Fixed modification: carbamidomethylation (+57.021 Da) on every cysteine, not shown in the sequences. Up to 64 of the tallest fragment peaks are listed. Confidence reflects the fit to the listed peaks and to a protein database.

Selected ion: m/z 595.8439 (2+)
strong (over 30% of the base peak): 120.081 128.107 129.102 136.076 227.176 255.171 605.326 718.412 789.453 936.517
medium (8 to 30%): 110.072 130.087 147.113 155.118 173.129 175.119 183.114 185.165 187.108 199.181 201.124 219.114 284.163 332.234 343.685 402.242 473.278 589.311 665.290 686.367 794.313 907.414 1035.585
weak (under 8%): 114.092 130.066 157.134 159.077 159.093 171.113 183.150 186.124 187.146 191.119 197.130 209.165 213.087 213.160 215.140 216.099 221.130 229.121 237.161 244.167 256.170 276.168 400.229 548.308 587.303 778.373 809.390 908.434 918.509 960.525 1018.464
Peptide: (+42.01)-LVFALGTDGKK [leaning, 80%]
Precursor neutral mass: 1189.673 Da
Marked peaks:
120.08 Imm-F
128.11 a(1)
129.10 y(1)-18
130.09 y(1)-17
147.11 y(1)
159.08 int(GT)
171.11 int(LG)
186.12 int(GK)
191.12 int(FA-28)
219.11 int(FA)
227.18 a(2)
237.16 b(2)-18
255.17 b(2)
332.23 y(3)
402.24 b(3)
473.28 b(4)
548.31 y(5)
605.33 y(6)
718.41 y(7)
789.45 y(8)
918.51 y(9)-18
936.52 y(9)
1035.59 y(10)

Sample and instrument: Taxonomy: Homo sapiens. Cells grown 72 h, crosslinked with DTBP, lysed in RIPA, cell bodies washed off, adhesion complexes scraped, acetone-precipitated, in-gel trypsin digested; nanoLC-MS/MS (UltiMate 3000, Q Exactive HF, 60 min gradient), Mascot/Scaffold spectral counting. Conditions of this sample: material: integrin adhesion complexes from keratinocytes; time: 72 h culture; extract: DTBP-crosslinked integrin adhesion complex isolation, in-gel trypsin digestion. The enzyme used for digestion was trypsin. Analysis was carried out on Q Exactive HF.